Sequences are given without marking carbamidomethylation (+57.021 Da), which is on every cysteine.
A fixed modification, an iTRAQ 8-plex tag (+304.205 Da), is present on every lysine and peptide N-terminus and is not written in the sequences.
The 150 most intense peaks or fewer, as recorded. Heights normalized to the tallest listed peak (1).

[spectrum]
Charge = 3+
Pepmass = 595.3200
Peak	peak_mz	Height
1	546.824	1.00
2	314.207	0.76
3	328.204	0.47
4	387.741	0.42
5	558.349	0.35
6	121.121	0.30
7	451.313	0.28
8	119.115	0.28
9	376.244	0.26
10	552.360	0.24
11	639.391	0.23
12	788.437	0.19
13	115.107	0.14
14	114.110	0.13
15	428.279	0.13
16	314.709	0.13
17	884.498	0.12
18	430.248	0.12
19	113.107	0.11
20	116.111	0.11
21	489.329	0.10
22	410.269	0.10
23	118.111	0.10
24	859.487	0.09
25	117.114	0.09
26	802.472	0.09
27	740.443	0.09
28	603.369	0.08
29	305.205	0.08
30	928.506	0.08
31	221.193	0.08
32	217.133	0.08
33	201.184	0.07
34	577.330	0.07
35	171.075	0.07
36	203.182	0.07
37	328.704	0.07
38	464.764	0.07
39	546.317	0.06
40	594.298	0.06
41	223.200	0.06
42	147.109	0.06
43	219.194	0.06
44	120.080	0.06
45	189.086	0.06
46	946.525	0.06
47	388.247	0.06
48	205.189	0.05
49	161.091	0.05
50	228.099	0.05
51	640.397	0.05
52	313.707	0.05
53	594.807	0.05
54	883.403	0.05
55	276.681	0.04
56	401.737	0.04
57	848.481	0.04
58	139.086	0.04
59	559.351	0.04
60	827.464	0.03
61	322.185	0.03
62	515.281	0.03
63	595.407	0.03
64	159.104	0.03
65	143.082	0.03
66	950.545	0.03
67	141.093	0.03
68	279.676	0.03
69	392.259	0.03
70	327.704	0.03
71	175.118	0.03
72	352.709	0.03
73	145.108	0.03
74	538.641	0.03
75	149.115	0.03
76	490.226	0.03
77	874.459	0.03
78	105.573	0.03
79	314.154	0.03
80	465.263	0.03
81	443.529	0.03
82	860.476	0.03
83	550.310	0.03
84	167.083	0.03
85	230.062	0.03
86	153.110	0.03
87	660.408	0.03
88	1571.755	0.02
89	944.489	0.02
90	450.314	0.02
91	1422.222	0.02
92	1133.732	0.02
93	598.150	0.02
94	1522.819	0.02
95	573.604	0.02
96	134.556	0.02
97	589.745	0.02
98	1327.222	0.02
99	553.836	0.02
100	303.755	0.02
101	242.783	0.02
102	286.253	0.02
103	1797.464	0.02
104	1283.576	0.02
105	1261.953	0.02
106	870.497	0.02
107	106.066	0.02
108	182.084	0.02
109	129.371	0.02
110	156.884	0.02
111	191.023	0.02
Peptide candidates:
  ALS(ph)PFGSTSTK | 99%
Theoretical neutral mass: 1782.9378 Da
Error: +0.2 ppm
Matched intensity: 35%
Bond coverage: 8 of 10
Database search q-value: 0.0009
Source protein: PDZ domain-containing protein (PHATRDRAFT_50157, B7GD52)
Species: Phaeodactylum tricornutum
Order taken from the database: S3-F5
Interpreted peaks: 451.31: y1; 552.36: y2; 276.68: y2++; 639.39: y3; 740.44: y4; 827.46: y5; 884.50: y6; 376.24: b1; 489.33: b2; 558.35: b3-H3PO4; 802.47: b5-H3PO4; 859.49: b6-H3PO4; 946.53: b7-H3PO4; 490.23: internal PFGST; 113.11: reporter ion; 114.11: reporter ion; 115.11: reporter ion; 116.11: reporter ion; 117.11: reporter ion; 118.11: reporter ion; 119.12: reporter ion; 121.12: reporter ion; 559.35: b3-H3PO4 M+1; 640.40: y3 M+1

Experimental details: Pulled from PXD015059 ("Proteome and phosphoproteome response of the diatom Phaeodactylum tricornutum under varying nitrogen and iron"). The sample analysed here came from Phaeodactylum tricornutum. The sample: material: cells. The protease used was trypsin. What were the spectra measured on? LTQ Orbitrap Velos.